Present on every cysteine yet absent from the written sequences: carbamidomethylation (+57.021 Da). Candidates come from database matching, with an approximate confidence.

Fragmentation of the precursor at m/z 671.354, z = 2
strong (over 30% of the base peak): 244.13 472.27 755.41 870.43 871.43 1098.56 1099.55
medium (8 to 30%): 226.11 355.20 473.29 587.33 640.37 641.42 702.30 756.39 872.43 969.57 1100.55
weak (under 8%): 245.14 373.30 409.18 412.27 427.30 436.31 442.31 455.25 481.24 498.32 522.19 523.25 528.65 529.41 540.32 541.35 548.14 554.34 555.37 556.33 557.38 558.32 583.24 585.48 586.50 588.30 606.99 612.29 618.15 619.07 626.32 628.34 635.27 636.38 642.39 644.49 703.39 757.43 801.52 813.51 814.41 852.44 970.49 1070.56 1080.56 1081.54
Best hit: IGDRVVN(deam)DVEPK [99%]
Modifications: deamidation on N7 | Share of listed intensity explained: 77% | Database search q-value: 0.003 | Neutral mass: 1340.693 Da
Explained peaks:
y2: 244.13
y3: 373.30
y4: 472.27
y5: 587.33
y6: 702.30
y7: 801.52
b4: 442.31
b5: 541.35
b6: 640.37
b7: 755.41
b8: 870.43
b9: 969.57
b10: 1098.56
y2-H2O: 226.11
y3-H2O: 355.20
y4-NH3: 455.25
b5-H2O: 523.25
b8-H2O: 852.44
b10-H2O: 1080.56
b10-NH3: 1081.54
a10: 1070.56
y4 13C: 473.29
y5 13C: 588.30
b6 13C: 641.42
y6 13C: 703.39
b7 13C: 756.39
b8 13C: 871.43
b9 13C: 970.49
b10 13C: 1099.55

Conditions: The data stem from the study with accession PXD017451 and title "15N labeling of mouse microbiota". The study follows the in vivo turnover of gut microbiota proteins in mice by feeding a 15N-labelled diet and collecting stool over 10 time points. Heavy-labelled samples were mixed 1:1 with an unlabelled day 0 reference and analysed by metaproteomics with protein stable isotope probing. Experimental condition: organism: Mus musculus gut microbiota; material: stool; treatment: 15N-labelled diet; mixture: labelled sample plus unlabelled day 0 reference. Protease: trypsin. The measurements used LTQ Orbitrap Elite as the mass spectrometer and CID for fragmentation. Fragment m/z values are accurate only to about 0.5.